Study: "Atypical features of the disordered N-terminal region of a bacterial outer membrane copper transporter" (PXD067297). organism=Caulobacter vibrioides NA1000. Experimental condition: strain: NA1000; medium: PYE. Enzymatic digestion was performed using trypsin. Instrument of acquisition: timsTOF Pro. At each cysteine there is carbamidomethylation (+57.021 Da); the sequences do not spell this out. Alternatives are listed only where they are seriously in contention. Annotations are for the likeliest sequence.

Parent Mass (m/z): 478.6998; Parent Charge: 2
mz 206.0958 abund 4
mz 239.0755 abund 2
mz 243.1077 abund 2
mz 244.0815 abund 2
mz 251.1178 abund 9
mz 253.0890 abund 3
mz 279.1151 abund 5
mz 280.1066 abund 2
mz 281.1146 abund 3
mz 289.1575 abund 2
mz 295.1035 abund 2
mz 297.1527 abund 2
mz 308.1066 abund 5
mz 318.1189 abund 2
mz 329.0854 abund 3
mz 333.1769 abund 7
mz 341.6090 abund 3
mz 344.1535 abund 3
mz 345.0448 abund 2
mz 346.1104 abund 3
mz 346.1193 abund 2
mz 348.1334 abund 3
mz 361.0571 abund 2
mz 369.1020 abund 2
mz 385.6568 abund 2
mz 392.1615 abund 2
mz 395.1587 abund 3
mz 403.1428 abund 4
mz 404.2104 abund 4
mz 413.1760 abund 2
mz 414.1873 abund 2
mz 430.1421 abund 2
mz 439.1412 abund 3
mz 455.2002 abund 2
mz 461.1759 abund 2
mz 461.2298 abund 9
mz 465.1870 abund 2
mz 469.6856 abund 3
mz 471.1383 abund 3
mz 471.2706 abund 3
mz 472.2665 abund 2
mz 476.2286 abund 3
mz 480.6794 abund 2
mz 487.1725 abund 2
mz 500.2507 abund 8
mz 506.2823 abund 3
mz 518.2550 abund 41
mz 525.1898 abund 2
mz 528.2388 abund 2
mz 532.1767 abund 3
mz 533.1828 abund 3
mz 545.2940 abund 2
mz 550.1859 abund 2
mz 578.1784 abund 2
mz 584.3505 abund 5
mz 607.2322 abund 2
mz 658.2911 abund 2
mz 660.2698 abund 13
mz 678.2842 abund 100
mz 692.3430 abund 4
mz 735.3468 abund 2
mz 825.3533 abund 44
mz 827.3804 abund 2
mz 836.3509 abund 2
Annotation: [(333.1769, "y3 +GEK"), (404.2104, "y4 +A"), (461.2298, "y5 +G"), (518.2550, "y6 +G"), (678.2842, "y7 +C"), (825.3533, "y8 +F"), (413.1760, "y8^2"), (279.1151, "b2 +MF"), (439.1412, "b3 +C"), (500.2507, "y6-H2O"), (660.2698, "y7-H2O"), (251.1178, "a2"), (243.1077, "internal-GGAG"), (308.1066, "internal-FC"), (346.1193, "internal-CGGA")]
Rank 1: MFCGGAGEK
Est. probability: 0.99
Precursor mass error: -4.3 ppm; Matched intensity: 67%; Backbone bonds with an ion: 6 of 8; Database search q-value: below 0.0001; Measured neutral mass: 955.385 Da; Residues whose order the peaks leave open: G7-K9